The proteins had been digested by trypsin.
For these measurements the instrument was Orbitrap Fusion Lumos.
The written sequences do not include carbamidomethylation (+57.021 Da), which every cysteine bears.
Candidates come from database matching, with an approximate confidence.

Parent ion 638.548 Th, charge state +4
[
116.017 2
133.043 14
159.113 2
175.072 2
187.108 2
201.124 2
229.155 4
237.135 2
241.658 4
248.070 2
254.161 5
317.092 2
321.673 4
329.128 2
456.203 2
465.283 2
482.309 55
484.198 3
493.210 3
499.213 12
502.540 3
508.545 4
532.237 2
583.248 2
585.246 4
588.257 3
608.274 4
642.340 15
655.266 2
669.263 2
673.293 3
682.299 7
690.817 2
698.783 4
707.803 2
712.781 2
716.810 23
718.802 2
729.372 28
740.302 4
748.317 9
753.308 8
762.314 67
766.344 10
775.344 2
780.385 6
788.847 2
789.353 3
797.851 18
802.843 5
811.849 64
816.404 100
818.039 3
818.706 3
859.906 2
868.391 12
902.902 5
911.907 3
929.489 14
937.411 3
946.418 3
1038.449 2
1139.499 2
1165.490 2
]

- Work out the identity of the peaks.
  229.16 y2 +PL, 482.31 y4 +PR, 241.66 y4 2+, 642.34 y5 +C, 321.67 y5 2+, 729.37 y6 +S, 816.40 y7 +S, 929.49 y8 +I, 818.04 y20 3+, 187.11 b2 +VS, 484.20 b4 +CH, 585.25 b5 +T, 1165.49 b9, 583.25 b9 2+, 682.30 b11 2+ +PT, 762.31 b12 2+ +C, 508.55 b12 3+, 811.85 b13 2+ +V, 868.39 b14 2+ +I, 911.91 b15 2+ +S, 608.27 b15 3+, 465.28 y4-NH3, 329.13 b3-H2O, 673.29 b11-H2O 2+, 753.31 b12-H2O 2+, 802.84 b13-H2O 2+, 902.90 b15-H2O 2+, 946.42 b16-H2O 2+, 159.11 a2, 456.20 a4, 175.07 int(SS), 201.12 int(IS), 248.07 int(SC), 254.16 int(RP), 133.04 C(cam) immonium

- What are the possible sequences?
  VSCHTTCYRPTCVISSCPRPL 99%

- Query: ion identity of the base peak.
  The peak at m/z 816.404 is assigned to y7, which represents the last 7 residues (SSCPRPL), charge 1+.

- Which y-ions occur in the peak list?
  y2, y4, y5, y6, y7, y8 and y20.